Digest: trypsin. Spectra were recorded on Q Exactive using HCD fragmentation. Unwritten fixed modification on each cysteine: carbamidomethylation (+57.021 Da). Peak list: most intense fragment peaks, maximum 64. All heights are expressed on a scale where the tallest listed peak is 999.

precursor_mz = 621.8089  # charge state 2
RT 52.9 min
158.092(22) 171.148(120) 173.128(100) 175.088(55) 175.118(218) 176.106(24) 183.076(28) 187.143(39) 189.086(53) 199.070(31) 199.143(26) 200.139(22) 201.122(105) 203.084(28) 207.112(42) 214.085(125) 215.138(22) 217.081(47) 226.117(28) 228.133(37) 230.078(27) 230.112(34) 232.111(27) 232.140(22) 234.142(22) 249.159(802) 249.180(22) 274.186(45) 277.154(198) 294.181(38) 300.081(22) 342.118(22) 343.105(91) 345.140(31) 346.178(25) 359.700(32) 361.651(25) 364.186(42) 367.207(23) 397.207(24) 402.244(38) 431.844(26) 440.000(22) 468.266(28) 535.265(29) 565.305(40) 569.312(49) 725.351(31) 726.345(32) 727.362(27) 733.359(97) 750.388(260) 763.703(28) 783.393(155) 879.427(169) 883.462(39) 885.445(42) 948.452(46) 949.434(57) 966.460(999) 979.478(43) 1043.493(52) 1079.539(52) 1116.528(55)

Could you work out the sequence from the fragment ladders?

The precursor ion at m/z 621.8089 carries charge 2+, so its neutral mass is 1241.603 Da.

y-ion series, C-terminus onward, starting at 19.018 (water plus a proton):
y1 175.118: +156.100 = R
y2 274.186: +99.068 = V
y3 402.244: +128.058 = Q
y4 565.305: +163.061 = Y
y6 750.388: +185.083 = maybe A + N, or G + Q; order not shown
y7 879.427: +129.039 = E
y8 966.460: +87.033 = S
y9 1079.539: +113.079 = L/I
Spacing between the final y ion and MH+: 163.07 = Y

In the b series, reading runs from the N-terminus and begins at a proton (1.007):
b2 277.154: +276.147 = maybe L/I + Y; order not shown
b3 364.186: +87.032 = S

Combined: YLSE{185.083}YQVR. These steps give only the mass of each gap. Each L may be isoleucine.

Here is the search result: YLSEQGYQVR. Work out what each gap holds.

185.083: QG, 185.080 by calculation
Calculated mass 1241.604 Da; observed 1241.603 Da.

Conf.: 0.99
What each peak is: 158.092 [y1-NH3], 173.128 [internal LS-CO], 175.118 [y1], 189.086 [internal SE-CO], 199.070 [internal SE-H2O], 200.139 [internal QV-CO], 201.122 [internal LS], 217.081 [internal SE], 228.133 [internal QV], 249.159 [a2], 274.186 [y2], 277.154 [b2], 345.140 [internal SEQ], 346.178 [b3-H2O], 364.186 [b3], 402.244 [y3], 565.305 [y4], 733.359 [y6-NH3], 750.388 [y6], 879.427 [y7], 948.452 [y8-H2O], 949.434 [y8-NH3], 966.460 [y8], 1079.539 [y9]